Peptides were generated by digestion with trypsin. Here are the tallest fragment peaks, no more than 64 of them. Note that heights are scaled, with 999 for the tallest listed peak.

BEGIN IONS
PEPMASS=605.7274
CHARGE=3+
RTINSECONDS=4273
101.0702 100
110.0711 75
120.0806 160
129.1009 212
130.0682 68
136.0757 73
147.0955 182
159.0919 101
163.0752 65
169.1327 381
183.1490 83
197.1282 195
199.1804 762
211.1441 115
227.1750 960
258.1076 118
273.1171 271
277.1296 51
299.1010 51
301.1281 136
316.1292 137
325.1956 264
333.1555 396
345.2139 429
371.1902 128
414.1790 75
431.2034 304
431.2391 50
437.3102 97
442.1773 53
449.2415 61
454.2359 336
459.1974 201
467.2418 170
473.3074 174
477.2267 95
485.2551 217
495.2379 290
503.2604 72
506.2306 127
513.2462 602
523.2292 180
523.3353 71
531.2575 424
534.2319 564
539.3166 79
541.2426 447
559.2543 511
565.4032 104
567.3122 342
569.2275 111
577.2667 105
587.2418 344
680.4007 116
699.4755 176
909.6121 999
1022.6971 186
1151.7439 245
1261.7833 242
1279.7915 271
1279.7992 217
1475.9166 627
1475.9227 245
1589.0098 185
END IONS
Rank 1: LLIPVQELPLLLKPTK
Confidence in the match: 0.99
Other candidates: none found
Calculated monoisotopic mass: 1814.1645 Da; Order not fixed by the main ion series: P9-L10, P14-K16
Assignments:
y8: 909.6121
b2: 227.1750
a2: 199.1804
y13: 1475.9166
y3: 345.2139
internal PVQEL: 567.3122
y10: 1151.7439
y11-H2O: 1261.7833
y11: 1279.7992
y1-H2O: 129.1009
y9: 1022.6971
y14: 1589.0098
y6: 699.4755
y4: 473.3074
internal QEL: 371.1902
internal PLLLK: 565.4032
Imm-Q: 101.0702
b4: 437.3102